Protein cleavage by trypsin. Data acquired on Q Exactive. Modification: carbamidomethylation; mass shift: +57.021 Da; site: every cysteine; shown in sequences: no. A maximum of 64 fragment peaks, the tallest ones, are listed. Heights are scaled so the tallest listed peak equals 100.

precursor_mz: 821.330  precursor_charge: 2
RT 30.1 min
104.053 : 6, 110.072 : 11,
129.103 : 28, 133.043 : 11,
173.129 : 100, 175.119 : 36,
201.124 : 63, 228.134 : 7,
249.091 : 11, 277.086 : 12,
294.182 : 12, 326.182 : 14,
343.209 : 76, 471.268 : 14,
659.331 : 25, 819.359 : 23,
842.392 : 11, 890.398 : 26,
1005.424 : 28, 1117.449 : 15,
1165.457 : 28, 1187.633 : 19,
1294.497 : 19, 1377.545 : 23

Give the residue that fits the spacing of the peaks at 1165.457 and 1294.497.
Difference 129.040, in line with glutamate (E) (residue mass 129.043).

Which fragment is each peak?
175.12 y1, 343.21 y3, 471.27 y4, 659.33 y6, 819.36 y7, 890.40 y8, 1005.42 y9, 1165.46 y10, 1294.50 y11, 201.12 b2, 326.18 y3-NH3, 1377.55 y12-CH4SO, 173.13 a2, 249.09 internal M(ox)E-CO, 277.09 internal M(ox)E, 104.05 imm. M, 133.04 imm. C(cam)

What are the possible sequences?
TVM(ox)ECDACGMQPAR
P(correct): 0.99

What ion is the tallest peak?
Assignment for m/z 173.129: a2, i.e. the first 2 residues (TV), charge 1+, minus CO.

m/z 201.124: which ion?
m/z 201.124 is labelled b2, which refers to the first 2 residues (TV), charge 1+.

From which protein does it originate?
Cartilage oligomeric matrix protein (COMP, F6U3D3), residues 70 to 83.

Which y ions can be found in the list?
y1, y3, y4, y6, y7, y8, y9, y10 and y11.